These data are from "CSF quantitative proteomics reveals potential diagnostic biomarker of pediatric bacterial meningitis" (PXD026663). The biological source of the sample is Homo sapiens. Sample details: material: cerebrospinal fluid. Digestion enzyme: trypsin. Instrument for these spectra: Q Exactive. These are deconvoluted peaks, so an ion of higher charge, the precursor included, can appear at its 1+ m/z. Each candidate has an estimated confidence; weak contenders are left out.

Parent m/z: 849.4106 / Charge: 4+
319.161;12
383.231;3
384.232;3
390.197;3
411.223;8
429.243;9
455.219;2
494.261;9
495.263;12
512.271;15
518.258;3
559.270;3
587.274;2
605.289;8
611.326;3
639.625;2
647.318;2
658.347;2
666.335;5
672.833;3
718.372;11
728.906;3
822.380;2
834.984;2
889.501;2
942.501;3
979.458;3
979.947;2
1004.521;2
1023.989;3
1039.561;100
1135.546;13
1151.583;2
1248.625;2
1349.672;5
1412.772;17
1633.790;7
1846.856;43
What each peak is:
y19: 1846.856
b9: 1135.546
y3: 319.161
y8: 718.372
y7: 605.289
b11: 1349.672
b11-H2O^2: 666.335
y6: 518.258
y20-NH3^2: 979.458
y4: 390.197
b9-H2O^2: 559.270
y7-H2O: 587.274
b10: 1248.625
Peptide matches:
1) IAYKNWETEITAQPDGGKTENC(cam)AVLSGAAN(deam)GK, probable
Modified residues: carbamidomethylation on C22 and deamidation on N30
Chemical formula: C145H228N40O52S
Cleavages seen: 9 of 31
Organism: Homo sapiens
Observed mass: 3393.613 Da